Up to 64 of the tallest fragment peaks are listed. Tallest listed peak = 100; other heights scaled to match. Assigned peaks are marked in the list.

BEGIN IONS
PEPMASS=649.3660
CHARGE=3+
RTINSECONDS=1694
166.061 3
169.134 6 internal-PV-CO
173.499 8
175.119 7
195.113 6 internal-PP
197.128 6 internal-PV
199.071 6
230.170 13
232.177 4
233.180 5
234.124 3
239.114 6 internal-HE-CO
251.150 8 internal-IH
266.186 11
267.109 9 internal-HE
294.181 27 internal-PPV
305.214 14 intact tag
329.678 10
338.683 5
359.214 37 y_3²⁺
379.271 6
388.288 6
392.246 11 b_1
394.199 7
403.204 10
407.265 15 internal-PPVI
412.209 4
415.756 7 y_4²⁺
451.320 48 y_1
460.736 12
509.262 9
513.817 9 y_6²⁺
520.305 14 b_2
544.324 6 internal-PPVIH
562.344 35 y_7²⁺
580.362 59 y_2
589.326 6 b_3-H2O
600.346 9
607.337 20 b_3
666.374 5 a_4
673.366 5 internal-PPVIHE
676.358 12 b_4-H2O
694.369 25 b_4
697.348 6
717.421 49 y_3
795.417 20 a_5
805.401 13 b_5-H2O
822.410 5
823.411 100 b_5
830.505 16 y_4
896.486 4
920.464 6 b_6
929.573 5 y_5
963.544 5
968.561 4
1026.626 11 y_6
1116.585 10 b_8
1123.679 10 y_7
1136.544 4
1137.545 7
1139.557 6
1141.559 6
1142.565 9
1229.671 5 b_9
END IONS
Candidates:
  (+304.21)-SQSSEPPVIHEK(+304.21) (secure, 99%)
Modifications: a TMTpro tag on the N-terminus and a TMTpro tag on K12
Elemental formula: C73[13C]14H142N18[15N]4O27
Matched intensity: 77%
Bond coverage: 11 of 11
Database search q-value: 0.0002
Protein's organism: Rattus norvegicus
Residues whose order the peaks leave open: none

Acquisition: Material from Rattus norvegicus was analysed. Experimental condition: material: whole brain. Proteins were subjected to digestion with trypsin. Precursors were fragmented using HCD; instrument: Orbitrap Fusion.